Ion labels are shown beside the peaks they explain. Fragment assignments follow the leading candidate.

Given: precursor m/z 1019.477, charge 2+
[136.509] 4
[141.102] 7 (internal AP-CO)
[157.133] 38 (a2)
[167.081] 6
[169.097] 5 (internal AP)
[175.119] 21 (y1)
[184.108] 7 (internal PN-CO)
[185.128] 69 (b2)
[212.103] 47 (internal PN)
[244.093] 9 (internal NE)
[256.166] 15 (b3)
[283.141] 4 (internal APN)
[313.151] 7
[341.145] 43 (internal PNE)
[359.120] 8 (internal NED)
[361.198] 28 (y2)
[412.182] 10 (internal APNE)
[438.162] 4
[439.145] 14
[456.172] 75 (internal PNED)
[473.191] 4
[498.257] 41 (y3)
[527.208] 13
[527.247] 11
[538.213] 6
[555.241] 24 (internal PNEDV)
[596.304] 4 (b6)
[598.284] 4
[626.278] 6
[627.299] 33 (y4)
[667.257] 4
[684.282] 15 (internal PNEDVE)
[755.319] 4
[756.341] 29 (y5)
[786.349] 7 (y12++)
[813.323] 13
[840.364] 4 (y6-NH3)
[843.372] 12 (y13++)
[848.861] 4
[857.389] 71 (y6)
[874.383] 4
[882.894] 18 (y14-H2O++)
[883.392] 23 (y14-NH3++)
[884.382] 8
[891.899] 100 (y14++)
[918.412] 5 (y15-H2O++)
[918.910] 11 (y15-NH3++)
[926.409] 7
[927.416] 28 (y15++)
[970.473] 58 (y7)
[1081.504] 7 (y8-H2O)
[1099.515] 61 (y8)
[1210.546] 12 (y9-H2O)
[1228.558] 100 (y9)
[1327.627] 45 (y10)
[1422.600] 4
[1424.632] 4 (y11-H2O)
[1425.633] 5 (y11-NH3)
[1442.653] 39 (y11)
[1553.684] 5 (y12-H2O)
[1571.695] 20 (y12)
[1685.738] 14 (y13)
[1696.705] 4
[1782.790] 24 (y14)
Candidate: ALAPNEDVEELTEEHWR [99%]
Mods: none
Chemical formula: C88H132N24O32
Monoisotopic mass: 2036.9439 Da
Intensity explained: 90%
Bonds covered: 15 of 16

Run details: Digest: trypsin. Fragmentation by HCD; spectra measured on Orbitrap Exploris 480.